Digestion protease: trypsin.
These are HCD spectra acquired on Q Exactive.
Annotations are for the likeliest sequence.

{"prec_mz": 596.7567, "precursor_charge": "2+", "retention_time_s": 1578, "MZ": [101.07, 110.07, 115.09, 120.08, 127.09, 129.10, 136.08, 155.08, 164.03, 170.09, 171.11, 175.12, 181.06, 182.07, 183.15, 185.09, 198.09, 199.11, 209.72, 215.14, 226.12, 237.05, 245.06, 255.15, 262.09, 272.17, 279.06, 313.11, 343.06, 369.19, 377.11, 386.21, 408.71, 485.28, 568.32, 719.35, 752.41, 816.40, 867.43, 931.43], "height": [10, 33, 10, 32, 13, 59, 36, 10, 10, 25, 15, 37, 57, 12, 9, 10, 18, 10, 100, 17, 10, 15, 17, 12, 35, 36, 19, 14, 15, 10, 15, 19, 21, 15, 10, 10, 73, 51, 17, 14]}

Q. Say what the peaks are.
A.
y1 +R 175.12
y2 +P 272.17
y3 +N 386.21
y4 +V 485.28
y6 +SM(ox) 719.35
y7 +P 816.40
y7++ 408.71
y8 +D 931.43
b2 +NM(ox) 262.09
b3 +D 377.11
y2-NH3 255.15
y3-NH3 369.19
y5-CH4SO 568.32
y7-CH4SO 752.41
y8-CH4SO 867.43
b2-CH4SO 198.09
b2-NH3 245.06
b3-CH4SO 313.11

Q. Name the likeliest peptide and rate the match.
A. NM(ox)DPSM(ox)VNPR (confidence 99%)

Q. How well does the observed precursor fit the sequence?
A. Theoretical m/z 596.7579; mass error -2.0 ppm.

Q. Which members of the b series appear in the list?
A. b2 and b3.

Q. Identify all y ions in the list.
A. y1, y2, y3, y4, y6, y7 and y8.